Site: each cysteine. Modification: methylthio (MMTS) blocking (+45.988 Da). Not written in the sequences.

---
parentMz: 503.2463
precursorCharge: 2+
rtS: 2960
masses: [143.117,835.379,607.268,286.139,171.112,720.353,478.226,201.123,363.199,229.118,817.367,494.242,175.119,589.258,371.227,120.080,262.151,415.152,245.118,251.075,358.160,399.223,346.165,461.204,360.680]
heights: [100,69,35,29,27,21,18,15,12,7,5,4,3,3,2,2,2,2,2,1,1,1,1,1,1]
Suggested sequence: GIDLEDTSR
Confidence in the match: 0.99
Calculated mass: 1004.4775 Da; Error: +0.6 ppm; Backbone bonds with an ion: 7 of 8; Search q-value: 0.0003; From protein: DNA-directed RNA polymerase (HPBE_LOCUS15579, A0A183G2N6); Location: 89-97; Species: Heligmosomoides polygyrus; Neutral mass: 1004.478 Da; Residues the ladder does not order: G1-I2
Fragment ions: 175.119: y1 +R; 262.151: y2 +S; 363.199: y3 +T; 478.226: y4 +D; 607.268: y5 +E; 720.353: y6 +L; 360.680: y6++; 835.379: y7 +D; 171.112: b2 +GI; 286.139: b3 +D; 399.223: b4 +L; 461.204: y4-NH3; 589.258: y5-H2O; 817.367: y7-H2O; 143.117: a2; 371.227: a4; 494.242: parent-H2O++; 201.123: internal ID-CO; 229.118: internal ID; 358.160: internal DLE

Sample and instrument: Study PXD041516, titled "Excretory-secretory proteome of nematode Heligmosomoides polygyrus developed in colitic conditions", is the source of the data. The sample was prepared from Heligmosomoides polygyrus bakeri. Sample conditions: material: excretory-secretory products; time: L4 stage (6 days post infection). The protein sample was treated with trypsin for digestion. Source instrument: LTQ Orbitrap Elite.